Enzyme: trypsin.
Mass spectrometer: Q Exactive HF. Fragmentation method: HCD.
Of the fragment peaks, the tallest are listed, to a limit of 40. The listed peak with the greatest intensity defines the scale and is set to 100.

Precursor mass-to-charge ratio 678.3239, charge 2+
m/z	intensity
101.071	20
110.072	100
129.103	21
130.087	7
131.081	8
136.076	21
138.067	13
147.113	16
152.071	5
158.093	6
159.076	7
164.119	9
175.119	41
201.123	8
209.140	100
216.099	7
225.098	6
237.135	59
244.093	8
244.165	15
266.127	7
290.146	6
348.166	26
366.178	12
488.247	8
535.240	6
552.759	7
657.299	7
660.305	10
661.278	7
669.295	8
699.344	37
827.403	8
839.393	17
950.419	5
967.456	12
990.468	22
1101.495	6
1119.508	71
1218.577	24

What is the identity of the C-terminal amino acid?
Arginine, written R.

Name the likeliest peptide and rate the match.
HVEYQPNPSER (confidence 0.99)

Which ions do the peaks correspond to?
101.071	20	Q immonium
110.072	100	H immonium
129.103	21	?
130.087	7	?
131.081	8	?
136.076	21	Y immonium
138.067	13	?
147.113	16	?
152.071	5	?
158.093	6	y(1)-NH3
159.076	7	?
164.119	9	?
175.119	41	y(1)
201.123	8	?
209.140	100	a(2)
216.099	7	?
225.098	6	?
237.135	59	b(2)
244.093	8	?
244.165	15	?
266.127	7	?
290.146	6	?
348.166	26	b(3)-H2O
366.178	12	b(3)
488.247	8	y(4)
535.240	6	?
552.759	7	?
657.299	7	b(5)
660.305	10	?
661.278	7	?
669.295	8	?
699.344	37	y(6)
827.403	8	y(7)
839.393	17	?
950.419	5	?
967.456	12	?
990.468	22	y(8)
1101.495	6	y(9)-H2O
1119.508	71	y(9)
1218.577	24	y(10)

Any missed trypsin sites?
None were missed.

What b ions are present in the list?
b2, b3 and b5.

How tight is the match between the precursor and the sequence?
By calculation the m/z is 678.3206, which means an error of +4.9 ppm.